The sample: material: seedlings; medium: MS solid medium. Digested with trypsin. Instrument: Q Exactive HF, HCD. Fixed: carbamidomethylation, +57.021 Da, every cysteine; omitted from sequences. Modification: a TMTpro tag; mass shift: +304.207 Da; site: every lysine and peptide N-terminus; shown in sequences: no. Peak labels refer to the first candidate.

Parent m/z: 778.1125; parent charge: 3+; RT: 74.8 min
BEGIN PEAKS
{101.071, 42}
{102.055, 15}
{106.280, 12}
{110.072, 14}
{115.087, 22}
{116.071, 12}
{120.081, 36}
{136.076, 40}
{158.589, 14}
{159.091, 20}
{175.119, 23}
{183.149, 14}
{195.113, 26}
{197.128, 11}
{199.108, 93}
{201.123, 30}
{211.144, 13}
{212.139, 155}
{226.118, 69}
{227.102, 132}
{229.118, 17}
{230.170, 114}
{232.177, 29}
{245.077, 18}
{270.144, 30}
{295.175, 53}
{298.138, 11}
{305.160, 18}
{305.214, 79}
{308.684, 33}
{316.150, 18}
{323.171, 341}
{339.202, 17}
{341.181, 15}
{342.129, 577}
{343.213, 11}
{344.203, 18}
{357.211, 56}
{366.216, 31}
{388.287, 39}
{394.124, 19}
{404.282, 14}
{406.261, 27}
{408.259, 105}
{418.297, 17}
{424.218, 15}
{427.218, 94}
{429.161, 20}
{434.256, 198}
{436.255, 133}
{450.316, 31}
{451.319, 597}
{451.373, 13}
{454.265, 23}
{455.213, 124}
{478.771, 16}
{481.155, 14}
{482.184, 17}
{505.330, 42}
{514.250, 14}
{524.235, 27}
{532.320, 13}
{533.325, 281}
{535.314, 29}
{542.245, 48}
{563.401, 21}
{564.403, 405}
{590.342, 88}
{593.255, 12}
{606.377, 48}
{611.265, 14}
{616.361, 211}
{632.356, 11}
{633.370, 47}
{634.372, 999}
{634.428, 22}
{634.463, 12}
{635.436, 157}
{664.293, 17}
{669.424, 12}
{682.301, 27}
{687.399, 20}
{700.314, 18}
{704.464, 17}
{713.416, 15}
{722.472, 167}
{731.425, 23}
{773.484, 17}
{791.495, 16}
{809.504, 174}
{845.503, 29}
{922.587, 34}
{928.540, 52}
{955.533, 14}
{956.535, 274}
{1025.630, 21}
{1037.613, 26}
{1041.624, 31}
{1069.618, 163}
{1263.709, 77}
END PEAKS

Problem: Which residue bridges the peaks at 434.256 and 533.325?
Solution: The step is 99.069; valine (V) has residue mass 99.068 and matches it.

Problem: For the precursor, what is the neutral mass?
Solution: The m/z less the proton mass (1.00728), all multiplied by 3, is 2331.316 Da.

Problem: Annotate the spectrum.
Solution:
451.319  y1 +K
564.403  y2 +I
635.436  y3 +A
722.472  y4 +S
809.504  y5 +S
922.587  y6 +L
1037.613  y7 +D
1263.709  y9 +PE
632.356  y9^2+
434.256  b1 +E
533.325  b2 +V
634.372  b3 +T
731.425  b4 +P
956.535  b6 +PQ
1069.618  b7 +I
704.464  y4-18
791.495  y5-18
616.361  b3-18
713.416  b4-18
406.261  a1
505.330  a2
606.377  a3
928.540  a6
1041.624  a7
183.149  internal IP-28
195.113  internal PP
199.108  internal TP
201.123  internal VT
211.144  internal IP
226.118  internal PQ
227.102  internal PE
229.118  internal DL
245.077  internal ED
298.138  internal DLS-18
316.150  internal DLS
323.171  internal PPQ
339.202  internal PQI
342.129  internal PED
424.218  internal TPPQ
436.255  internal PPQI
455.213  internal IPED
542.245  internal PEDLS
101.071  imm(Q)
102.055  imm(E)
305.214  intact tag

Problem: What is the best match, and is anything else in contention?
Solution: EVTPPQIPEDLSSAIK - confident

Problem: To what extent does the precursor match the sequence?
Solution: Using the theoretical m/z of 778.1134, one obtains an error of -1.1 ppm.

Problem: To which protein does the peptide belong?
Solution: ATP-citrate synthase beta chain protein 1 (ACLB-1, Q9C522), residues 328 to 343; it is shared, with other genes numbering 1.

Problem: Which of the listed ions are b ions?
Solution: b1, b2, b3, b4, b6 and b7.